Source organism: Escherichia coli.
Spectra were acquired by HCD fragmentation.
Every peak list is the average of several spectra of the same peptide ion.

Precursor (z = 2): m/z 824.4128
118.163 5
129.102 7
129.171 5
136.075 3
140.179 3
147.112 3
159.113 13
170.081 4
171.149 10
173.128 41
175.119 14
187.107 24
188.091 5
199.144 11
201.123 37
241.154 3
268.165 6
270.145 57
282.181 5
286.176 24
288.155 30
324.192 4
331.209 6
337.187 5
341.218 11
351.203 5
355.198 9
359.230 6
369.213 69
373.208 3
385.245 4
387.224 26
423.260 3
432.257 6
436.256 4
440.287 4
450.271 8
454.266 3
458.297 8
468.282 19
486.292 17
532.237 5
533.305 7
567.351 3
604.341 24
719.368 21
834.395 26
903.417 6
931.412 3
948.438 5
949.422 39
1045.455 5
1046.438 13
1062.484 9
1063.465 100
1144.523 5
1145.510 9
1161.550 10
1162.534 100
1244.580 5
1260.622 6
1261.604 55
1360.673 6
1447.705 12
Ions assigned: [(159.11, "internal-SV-28"), (171.15, "internal-VV-28"), (173.13, "a2"), (175.12, "y1"), (187.11, "internal-SV"), (199.14, "internal-VV"), (201.12, "b2"), (268.17, "internal-SVV-18"), (270.15, "b3-18"), (286.18, "internal-SVV"), (288.16, "b3"), (331.21, "y3"), (359.23, "a4"), (369.21, "b4-18"), (385.25, "internal-SVVV"), (387.22, "b4"), (432.26, "y4"), (458.30, "a5"), (468.28, "b5-18"), (486.29, "b5"), (532.24, "y10^2"), (533.31, "y5"), (567.35, "b6-18"), (604.34, "y6"), (719.37, "y7"), (834.40, "y8"), (931.41, "y9-18"), (949.42, "y9"), (1045.46, "y10-18"), (1046.44, "y10-17"), (1063.47, "y10"), (1144.52, "y11-18"), (1145.51, "y11-17"), (1162.53, "y11"), (1244.58, "y12-17"), (1261.60, "y12"), (1360.67, "y13"), (1447.71, "y14")]
Interpretation: SISVVVNN[Deamidated]DDATTGVR - likely or SISVVVN[Deamidated]NDDATTGVR - long shot
Too few site-determining ions to place the modification firmly.
Protein: Bifunctional aspartokinase/homoserine dehydrogenase 1 (thrA, P00561)